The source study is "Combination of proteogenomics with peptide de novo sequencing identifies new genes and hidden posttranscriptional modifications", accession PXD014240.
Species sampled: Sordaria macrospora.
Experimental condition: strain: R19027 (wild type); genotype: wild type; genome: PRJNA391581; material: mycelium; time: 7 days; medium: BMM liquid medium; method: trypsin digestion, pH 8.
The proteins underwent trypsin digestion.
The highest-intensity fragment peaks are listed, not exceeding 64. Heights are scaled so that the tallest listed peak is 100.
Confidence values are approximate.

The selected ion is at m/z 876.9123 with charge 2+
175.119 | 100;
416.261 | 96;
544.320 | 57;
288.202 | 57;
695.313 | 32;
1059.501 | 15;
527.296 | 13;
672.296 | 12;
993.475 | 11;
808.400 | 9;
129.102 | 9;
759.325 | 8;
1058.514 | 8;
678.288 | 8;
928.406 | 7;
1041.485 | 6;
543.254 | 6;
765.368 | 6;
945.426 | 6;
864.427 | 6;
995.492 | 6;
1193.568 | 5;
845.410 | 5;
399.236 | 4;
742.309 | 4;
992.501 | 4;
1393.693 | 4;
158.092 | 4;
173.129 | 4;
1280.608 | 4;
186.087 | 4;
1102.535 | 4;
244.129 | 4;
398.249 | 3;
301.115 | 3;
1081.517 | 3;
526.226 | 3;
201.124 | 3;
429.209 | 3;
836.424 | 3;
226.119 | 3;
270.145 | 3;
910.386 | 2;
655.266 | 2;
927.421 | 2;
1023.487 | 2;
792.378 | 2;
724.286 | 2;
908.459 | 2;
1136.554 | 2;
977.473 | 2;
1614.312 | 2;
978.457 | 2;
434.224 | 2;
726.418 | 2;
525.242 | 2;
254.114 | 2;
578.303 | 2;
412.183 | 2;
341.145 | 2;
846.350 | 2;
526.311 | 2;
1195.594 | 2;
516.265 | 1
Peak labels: y1 +R = 175.119, y2 +L = 288.202, y3 +Q = 416.261, y4 +Q = 544.320, y5 +C[+47.9847] = 695.313, y6 +I = 808.400, b2 +AN = 186.087, b3 +D = 301.115, b4 +K = 429.209, b5 +N = 543.254, b6 +E = 672.296, b7 +S = 759.325, b8 +S = 846.350, b9 +V = 945.426, b10 +I = 1058.514, y3-H2O = 398.249, y3-NH3 = 399.236, y4-H2O = 526.311, y4-NH3 = 527.296, y5-NH3 = 678.288, y8-NH3 = 977.473, b4-NH3 = 412.183, b5-H2O = 525.242, b5-NH3 = 526.226, b6-NH3 = 655.266, b9-H2O = 927.421, b9-NH3 = 928.406, b10-NH3 = 1041.485, a2 = 158.092, DK internal = 244.129
Candidate: ANDKNESSVIC[+47.9847]QQLR
Confidence: 90%
Alternatives: none found
Mods: trioxidation on C11
Calculated mass: 1751.8108 Da
Backbone bonds with an ion: 13 of 14